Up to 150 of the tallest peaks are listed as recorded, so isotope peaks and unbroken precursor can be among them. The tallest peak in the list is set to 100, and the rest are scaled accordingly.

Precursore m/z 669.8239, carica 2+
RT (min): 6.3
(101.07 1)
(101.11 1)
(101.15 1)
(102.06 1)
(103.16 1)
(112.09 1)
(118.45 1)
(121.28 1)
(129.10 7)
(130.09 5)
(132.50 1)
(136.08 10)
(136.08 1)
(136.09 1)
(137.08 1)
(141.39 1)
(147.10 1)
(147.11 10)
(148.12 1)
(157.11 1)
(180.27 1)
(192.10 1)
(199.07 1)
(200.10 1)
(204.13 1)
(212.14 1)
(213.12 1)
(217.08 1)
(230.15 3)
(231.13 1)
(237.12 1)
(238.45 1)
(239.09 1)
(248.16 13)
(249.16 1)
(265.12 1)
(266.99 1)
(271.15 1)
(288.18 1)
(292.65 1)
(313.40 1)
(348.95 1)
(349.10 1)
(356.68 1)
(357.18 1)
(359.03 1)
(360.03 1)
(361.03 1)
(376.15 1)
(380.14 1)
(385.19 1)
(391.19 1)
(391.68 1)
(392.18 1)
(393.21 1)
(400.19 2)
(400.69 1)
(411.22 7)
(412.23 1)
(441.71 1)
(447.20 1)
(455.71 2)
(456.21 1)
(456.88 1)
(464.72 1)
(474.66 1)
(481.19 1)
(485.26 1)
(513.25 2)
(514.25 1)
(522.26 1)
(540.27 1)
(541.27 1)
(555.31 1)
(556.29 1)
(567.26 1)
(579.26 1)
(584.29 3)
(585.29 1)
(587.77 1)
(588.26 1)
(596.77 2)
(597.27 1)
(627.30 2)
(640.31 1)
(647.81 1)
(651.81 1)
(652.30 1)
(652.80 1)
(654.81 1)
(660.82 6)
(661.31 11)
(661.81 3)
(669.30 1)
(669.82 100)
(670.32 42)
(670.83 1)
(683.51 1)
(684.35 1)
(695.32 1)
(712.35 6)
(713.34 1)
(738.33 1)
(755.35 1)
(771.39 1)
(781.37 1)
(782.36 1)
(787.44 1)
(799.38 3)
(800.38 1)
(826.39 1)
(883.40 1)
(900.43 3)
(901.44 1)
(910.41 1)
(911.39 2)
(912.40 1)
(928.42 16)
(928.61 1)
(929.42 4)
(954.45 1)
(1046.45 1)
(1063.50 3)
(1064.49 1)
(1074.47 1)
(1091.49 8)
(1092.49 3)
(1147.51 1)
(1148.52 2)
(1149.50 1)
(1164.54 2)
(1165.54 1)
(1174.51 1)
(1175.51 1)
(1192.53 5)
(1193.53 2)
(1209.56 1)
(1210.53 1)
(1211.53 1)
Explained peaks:
669.82: prec(2+)
670.32: prec(2+) 13C
928.42: b8
248.16: y2
661.31: prec-17(2+)
147.11: y1
136.08: Y immonium
1091.49: b9
129.10: y1-18
411.22: y3
712.35: b6
660.82: prec-18(2+)
130.09: y1-17
1192.53: b10
929.42: b8 13C
661.81: prec-17(2+) 13C
584.29: b5
230.15: y2-18
1063.50: a9
1092.49: b9 13C
799.38: b7
900.43: a8
1193.53: b10 13C
1164.54: a10
513.25: b4
455.71: b8-18(2+)
596.77: b10(2+)
627.30: y5
911.39: b8-17
400.19: b7(2+)
265.12: internal YT
102.06: E immonium
391.19: b7-18(2+)
217.08: internal SE
356.68: b6(2+)
1165.54: a10 13C
713.34: b6 13C
292.65: b5(2+)
670.83: prec(2+) 13C2
684.35: a6
1174.51: b10-18
1064.49: a9 13C
781.37: b7-18
540.27: y4
464.72: b8(2+)
556.29: a5
391.68: b7-18(2+) 13C
237.12: internal YT-28
826.39: y7
755.35: y6
1175.51: b10-18 13C
782.36: b7-17
771.39: a7
456.21: b8-18(2+) 13C
800.38: b7 13C
597.27: b10(2+) 13C
249.16: y2 13C
901.44: a8 13C
380.14: internal SEY
199.07: internal SE-18
385.19: b3
393.21: y3-18
412.23: y3 13C
231.13: y2-17
1074.47: b9-17
541.27: y4 13C
588.26: b10-17(2+)
695.32: b6-17
481.19: internal SEYT
101.07: Q immonium
101.11: K immonium
400.69: b7(2+) 13C
910.41: b8-18
148.12: y1 13C
522.26: y4-18
738.33: y6-17
485.26: a4
112.09: R-17 immonium
137.08: Y immonium 13C
200.10: internal QA
912.40: b8-17 13C
585.29: b5 13C
271.15: b2
954.45: y8
567.26: b5-17
514.25: b4 13C
587.77: b10-18(2+)
357.18: b6(2+) 13C
ID: RNNQAQSEYTK, very strong, 99%
Source protein: Uncharacterized protein (AXG93_2884s1230, A0A176WKQ9)
Location: 177-187
Species: Marchantia polymorpha
Neutral mass: 1337.633 Da
Stretches of unproven order: R1-N2

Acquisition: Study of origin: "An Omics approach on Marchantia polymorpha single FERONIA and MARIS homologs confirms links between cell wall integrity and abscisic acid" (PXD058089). The sample is from Marchantia polymorpha. Sample conditions: run type: fraction series; material: thallus with rhizoids; pooled conditions: Tak-1, Tak-2, Mpfer-1, Mpmri-1; extract: strong cation exchange fractionation; fraction: SCX fraction 8. Digestion enzyme: trypsin. Instrument and fragmentation method: Q Exactive Plus, HCD.